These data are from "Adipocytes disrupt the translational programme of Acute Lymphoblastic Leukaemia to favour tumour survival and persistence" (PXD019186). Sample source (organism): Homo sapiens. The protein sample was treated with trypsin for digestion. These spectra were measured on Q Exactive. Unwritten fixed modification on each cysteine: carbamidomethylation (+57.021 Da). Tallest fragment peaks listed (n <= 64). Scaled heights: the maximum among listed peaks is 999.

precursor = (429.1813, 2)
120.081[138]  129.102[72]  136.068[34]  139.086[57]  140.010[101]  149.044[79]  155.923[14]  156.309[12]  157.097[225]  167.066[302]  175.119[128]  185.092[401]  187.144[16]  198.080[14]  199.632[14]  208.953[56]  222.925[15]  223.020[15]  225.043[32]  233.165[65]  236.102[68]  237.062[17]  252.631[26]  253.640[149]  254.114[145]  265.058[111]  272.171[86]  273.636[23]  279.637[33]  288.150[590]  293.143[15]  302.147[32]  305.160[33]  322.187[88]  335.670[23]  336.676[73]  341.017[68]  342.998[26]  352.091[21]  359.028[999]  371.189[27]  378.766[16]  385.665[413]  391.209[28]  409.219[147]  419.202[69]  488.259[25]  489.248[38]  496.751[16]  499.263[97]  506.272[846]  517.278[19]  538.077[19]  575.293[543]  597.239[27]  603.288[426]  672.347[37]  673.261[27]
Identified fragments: 175.119 [y1 +R]; 322.187 [y2 +F]; 409.219 [y3 +S]; 506.272 [y4 +P]; 253.640 [y4++]; 385.665 [y6++ +PS[Phospho]]; 185.092 [b2 +SP]; 352.091 [b3 +S[Phospho]]; 305.160 [y2-NH3]; 391.209 [y3-H2O]; 488.259 [y4-H2O]; 489.248 [y4-NH3]; 575.293 [y5-H3PO4]; 288.150 [y5-H3PO4++]; 672.347 [y6-H3PO4]; 336.676 [y6-H3PO4++]; 254.114 [b3-H3PO4]; 157.097 [a2]; 237.062 [int. PS[Phospho]-CO]; 265.058 [int. PS[Phospho]]; 120.081 [Imm-F]
Peptide call: SPS[Phospho]PSFR
P(correct): 99%
Not ruled out: none close
Calculated monoisotopic mass: 856.3480 Da
Cleavages seen: 6 of 6
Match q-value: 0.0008
Protein match: Choline-phosphate cytidylyltransferase A (PCYT1A, P49585)
Location: 329-335
Organism: Homo sapiens
Order taken from the database: none